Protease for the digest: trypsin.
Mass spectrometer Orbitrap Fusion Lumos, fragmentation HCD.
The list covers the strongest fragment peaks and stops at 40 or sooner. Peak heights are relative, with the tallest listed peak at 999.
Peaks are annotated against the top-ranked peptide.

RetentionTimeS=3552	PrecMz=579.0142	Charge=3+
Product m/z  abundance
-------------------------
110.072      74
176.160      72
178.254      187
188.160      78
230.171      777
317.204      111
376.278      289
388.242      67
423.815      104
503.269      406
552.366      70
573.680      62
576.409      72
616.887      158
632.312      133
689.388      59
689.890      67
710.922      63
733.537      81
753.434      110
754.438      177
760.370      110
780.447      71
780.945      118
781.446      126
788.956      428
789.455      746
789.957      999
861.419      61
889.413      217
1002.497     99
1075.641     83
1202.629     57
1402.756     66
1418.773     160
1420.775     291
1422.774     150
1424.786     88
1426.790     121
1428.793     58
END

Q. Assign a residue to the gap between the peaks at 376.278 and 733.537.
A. Delta = 357.259; match: lysine (K) with a TMT 6/10/11-plex tag (residue mass 357.258).

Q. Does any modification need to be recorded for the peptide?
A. Yes, it carries a TMT 6/10/11-plex tag on the N-terminus, a TMT 6/10/11-plex tag on K8 and a TMT 6/10/11-plex tag on K9.

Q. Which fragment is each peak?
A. 376.278 y1 +K[+229.1629], 733.537 y2 +K[+229.1629], 423.815 y3(2+) +I, 552.366 y5(2+) +QE, 616.887 y6(2+) +E, 317.204 b1 +[+229.1629]-S, 388.242 b2 +A, 503.269 b3 +D, 632.312 b4 +E, 760.370 b5 +Q, 889.413 b6 +E, 1002.497 b7 +I, 861.419 a6, 230.171 tag ion

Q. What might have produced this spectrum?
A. [+229.1629]-SADEQEIK[+229.1629]K[+229.1629]
Conf.: secure, 99%

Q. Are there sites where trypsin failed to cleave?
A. Number missed: 1, directly after K8.

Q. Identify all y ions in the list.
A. y1, y2, y3, y5 and y6.

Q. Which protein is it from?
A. Chaperone protein DnaJ (dnaJ, B8FUN3), residues 14 to 22.

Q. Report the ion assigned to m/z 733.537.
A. m/z 733.537 corresponds to y2, i.e. the last 2 residues (KK), charge 1+.